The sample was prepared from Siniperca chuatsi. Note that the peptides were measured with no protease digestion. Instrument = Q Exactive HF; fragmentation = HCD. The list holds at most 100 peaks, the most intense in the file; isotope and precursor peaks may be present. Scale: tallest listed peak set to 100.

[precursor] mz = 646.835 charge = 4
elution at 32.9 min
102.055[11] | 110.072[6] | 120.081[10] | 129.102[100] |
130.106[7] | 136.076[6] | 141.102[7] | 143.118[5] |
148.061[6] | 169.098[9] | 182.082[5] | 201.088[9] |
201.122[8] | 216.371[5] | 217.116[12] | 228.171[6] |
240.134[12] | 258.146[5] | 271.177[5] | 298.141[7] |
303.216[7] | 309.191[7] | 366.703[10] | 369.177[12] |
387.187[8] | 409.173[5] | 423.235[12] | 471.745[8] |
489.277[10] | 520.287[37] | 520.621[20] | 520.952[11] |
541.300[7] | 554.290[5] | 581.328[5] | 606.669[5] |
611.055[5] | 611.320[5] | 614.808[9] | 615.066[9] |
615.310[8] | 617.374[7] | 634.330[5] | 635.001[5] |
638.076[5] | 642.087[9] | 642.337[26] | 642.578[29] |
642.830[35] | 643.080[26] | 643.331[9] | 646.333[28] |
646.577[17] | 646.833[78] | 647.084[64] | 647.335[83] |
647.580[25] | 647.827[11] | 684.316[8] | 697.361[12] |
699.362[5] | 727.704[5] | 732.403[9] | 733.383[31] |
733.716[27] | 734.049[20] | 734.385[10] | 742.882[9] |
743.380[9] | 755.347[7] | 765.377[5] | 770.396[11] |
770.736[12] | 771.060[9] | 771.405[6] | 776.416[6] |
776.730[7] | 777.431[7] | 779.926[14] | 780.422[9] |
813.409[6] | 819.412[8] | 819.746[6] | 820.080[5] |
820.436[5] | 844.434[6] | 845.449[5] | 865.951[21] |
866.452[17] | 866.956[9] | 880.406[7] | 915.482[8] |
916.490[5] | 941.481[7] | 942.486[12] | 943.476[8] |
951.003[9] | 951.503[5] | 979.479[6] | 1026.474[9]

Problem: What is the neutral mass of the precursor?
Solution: With 1.00728 as the proton mass, (m/z − 1.00728) × 4 = 2583.311 Da.

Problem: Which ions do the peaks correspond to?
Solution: 102.055 is immonium E, 129.102 is y1-H2O, 130.106 is y1-H2O isotope, 141.102 is int PA-CO, 169.098 is int PA, 201.088 is int AE, 240.134 is b2-H2O, 258.146 is b2, 298.141 is int EPA, 303.216 is y2, 309.191 is y5++, 366.703 is y6++, 369.177 is b3-H2O, 387.187 is b3, 489.277 is y4, 520.287 is y12+++, 520.621 is y12+++ isotope, 520.952 is y12+++ 2nd isotope, 614.808 is y21++++, 617.374 is y5, 634.330 is y16+++, 642.337 is prec-H2O++++, 642.578 is prec-NH3++++, 642.830 is prec-NH3++++ isotope, 643.080 is prec-NH3++++ 2nd isotope, 643.331 is prec-NH3++++ 3rd isotope, 646.833 is prec++++, 647.084 is prec++++ isotope, 647.335 is prec++++ 2nd isotope, 647.580 is prec++++ 3rd isotope, 684.316 is b6, 699.362 is b18+++, 732.403 is y6, 733.383 is y19+++, 733.716 is y19+++ isotope, 734.049 is y19+++ 2nd isotope, 734.385 is y19+++ 3rd isotope, 755.347 is b7, 779.926 is y12++, 780.422 is y12++ isotope, 813.409 is b21+++, 819.412 is y21+++, 819.746 is y21+++ isotope, 820.080 is y21+++ 2nd isotope, 865.951 is y14++, 866.452 is y14++ isotope, 866.956 is y14++ 2nd isotope, 915.482 is y15++, 942.486 is y16-NH3++, 951.003 is y16++, 951.503 is y16++ isotope, 1026.474 is b10

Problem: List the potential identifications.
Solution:
1. KEEPAEAVGDWRKNIEDKADRK, near certain